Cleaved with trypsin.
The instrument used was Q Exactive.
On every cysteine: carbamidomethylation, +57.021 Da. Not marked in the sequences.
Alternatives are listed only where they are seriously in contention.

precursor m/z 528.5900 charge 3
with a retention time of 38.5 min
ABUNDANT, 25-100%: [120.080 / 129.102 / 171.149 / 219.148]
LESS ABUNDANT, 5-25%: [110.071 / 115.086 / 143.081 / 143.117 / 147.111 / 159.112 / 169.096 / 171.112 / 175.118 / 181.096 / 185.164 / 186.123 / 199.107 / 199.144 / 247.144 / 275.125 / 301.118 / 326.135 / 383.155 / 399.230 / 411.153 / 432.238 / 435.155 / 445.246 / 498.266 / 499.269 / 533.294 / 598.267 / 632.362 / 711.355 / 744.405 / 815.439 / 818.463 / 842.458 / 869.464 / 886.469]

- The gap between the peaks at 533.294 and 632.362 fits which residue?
  Difference 99.068, in line with valine (V) (residue mass 99.068).

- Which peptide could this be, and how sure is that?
  HHCPSFSVVTLGDK
How sure: firm, 99%

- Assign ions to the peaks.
  110.071,immonium H
120.080,immonium F
129.102,y1-H2O
147.111,y1
275.125,b2
301.118,b5-H2O++
432.238,y4
435.155,b3
533.294,y5
632.362,y6
818.463,y8

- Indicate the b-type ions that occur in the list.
  b2 and b3.

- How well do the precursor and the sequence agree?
  The error is -5.1 ppm relative to the theoretical m/z of 528.5927.